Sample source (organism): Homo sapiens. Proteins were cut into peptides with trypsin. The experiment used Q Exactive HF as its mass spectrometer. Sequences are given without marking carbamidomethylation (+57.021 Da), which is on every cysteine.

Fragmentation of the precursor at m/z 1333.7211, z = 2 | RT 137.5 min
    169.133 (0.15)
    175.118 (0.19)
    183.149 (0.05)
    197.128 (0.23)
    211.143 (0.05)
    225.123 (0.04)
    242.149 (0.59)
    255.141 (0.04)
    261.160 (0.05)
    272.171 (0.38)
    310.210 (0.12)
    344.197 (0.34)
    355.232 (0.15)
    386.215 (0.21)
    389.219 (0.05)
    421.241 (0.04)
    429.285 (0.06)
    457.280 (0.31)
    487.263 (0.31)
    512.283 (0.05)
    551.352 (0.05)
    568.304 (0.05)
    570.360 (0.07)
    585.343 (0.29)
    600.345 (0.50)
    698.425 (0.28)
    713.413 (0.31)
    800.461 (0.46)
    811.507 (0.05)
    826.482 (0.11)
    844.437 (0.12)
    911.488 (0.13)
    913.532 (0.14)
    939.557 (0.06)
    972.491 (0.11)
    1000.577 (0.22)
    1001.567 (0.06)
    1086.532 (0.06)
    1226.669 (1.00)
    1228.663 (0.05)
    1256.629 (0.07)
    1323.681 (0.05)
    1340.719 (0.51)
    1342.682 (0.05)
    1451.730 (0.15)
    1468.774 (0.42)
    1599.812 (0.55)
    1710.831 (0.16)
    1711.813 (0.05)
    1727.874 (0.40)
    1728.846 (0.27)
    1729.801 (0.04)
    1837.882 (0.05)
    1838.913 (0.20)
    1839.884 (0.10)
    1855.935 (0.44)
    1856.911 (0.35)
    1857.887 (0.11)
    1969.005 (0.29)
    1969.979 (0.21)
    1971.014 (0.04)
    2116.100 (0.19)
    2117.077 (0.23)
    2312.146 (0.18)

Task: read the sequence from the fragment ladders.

The precursor appears at m/z 1333.7211 with charge 2+; its neutral mass is 2665.428 Da.

y series | from C-terminus | start H2O + H+ (19.018):
y1 175.118: +156.100 = R
y2 272.171: +97.053 = P
y3 386.215: +114.044 = N
y4 487.263: +101.048 = T
y5 600.345: +113.082 = L/I
y7 800.461: +200.116 = a mass that would fit L/I + S, or T + V
y8 913.532: +113.071 = L/I
y9 1000.577: +87.045 = S
y11 1226.669: +226.092 = a mass that would fit E + P
y12 1340.719: +114.050 = N
y13 1468.774: +128.055 = Q
y14 1599.812: +131.038 = M
y15 1727.874: +128.062 = Q
y16 1855.935: +128.061 = Q
y17 1969.005: +113.070 = L/I
Final y -> MH+: 697.43 = an open gap

b-ion series, N-terminus onward, starting at 1.007 (a proton):
b2 242.149: +241.142 = a mass that would fit L/I + Q
b3 355.232: +113.083 = L/I
b5 551.352: +196.120 = a mass that would fit P + V
b6 698.425: +147.073 = F
b7 811.507: +113.082 = L/I
b8 939.557: +128.050 = Q

Reading, N- to C-terminus: [gap 241.142]L[gap 196.120]FLQQMQN[gap 226.092]SL[gap 200.116]LTNPR (unresolved stretches are given as masses). L stands for leucine or isoleucine, which have the same mass.

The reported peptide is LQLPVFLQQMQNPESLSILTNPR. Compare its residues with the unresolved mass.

- LQ: calculated 241.143, observed 241.142
- PV: calculated 196.121, observed 196.120
- PE: calculated 226.095, observed 226.092
- SI: calculated 200.116, observed 200.116
Calculated mass 2665.426 Da; observed 2665.428 Da.

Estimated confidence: high
Interpreted peaks:
169.133	int PV-CO
175.118	y(1)
183.149	int LP-CO
197.128	int PV
211.143	int LP
225.123	b(2)-NH3
242.149	b(2)
255.141	y(2)-NH3
261.160	int FL
272.171	y(2)
310.210	int LPV
344.197	int PVF
355.232	b(3)
386.215	y(3)
389.219	int FLQ
457.280	int LPVF
487.263	y(4)
551.352	b(5)
585.343	int PVFLQ
600.345	y(5)
698.425	b(6)
800.461	y(7)
811.507	b(7)
913.532	y(8)
939.557	b(8)
1000.577	y(9)
1226.669	y(11)
1323.681	y(12)-NH3
1340.719	y(12)
1451.730	y(13)-NH3
1468.774	y(13)
1599.812	y(14)
1710.831	y(15)-NH3
1727.874	y(15)
1838.913	y(16)-NH3
1855.935	y(16)
1969.005	y(17)
2116.100	y(18)